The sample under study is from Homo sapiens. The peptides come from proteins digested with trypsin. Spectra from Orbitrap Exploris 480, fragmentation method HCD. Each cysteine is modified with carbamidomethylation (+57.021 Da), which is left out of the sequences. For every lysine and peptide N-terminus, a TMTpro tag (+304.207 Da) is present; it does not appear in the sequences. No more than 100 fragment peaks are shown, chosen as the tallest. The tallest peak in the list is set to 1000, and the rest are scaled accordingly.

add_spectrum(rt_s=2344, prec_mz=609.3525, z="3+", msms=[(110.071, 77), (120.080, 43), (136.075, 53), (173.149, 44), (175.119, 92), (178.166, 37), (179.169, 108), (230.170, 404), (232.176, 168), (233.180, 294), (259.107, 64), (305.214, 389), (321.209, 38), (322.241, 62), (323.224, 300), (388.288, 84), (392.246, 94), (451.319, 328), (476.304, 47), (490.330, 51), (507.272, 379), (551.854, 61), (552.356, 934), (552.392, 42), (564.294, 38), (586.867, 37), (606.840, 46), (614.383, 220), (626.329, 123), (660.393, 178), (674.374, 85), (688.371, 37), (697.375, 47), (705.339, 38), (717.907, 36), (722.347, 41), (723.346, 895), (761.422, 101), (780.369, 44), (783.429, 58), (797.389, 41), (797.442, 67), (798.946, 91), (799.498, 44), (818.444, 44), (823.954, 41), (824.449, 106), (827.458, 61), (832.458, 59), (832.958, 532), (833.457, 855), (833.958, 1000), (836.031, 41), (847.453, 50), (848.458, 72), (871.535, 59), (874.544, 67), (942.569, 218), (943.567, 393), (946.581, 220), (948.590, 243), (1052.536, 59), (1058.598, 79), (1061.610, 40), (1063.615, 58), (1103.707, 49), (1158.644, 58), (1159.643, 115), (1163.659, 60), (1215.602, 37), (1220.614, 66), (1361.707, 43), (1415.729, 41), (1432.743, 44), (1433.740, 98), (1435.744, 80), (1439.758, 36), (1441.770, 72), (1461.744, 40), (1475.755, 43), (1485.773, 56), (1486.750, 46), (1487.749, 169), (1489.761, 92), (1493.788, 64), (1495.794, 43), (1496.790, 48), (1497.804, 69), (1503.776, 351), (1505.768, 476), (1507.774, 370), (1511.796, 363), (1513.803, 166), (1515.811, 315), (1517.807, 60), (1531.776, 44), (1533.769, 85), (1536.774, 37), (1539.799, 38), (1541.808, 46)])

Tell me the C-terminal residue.
K, that is, lysine.

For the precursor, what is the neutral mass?
Neutral mass = 3 × (m/z − 1.00728) = 1825.036 Da.

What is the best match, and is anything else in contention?
- SDTN[Deamidated]GKYK (confidence 98%)

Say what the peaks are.
136.075,Imm-Y
305.214,whole tag
392.246,b1
451.319,y1
507.272,b2
552.356,y4++
606.840,b6++
614.383,y2
660.393,y6++
688.371,b7++
705.339,b4-H2O
717.907,y7++
723.346,b4
780.369,b5
1103.707,y4

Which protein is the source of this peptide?
Apolipoprotein B-100 (APOB, P04114), residues 1572 to 1579.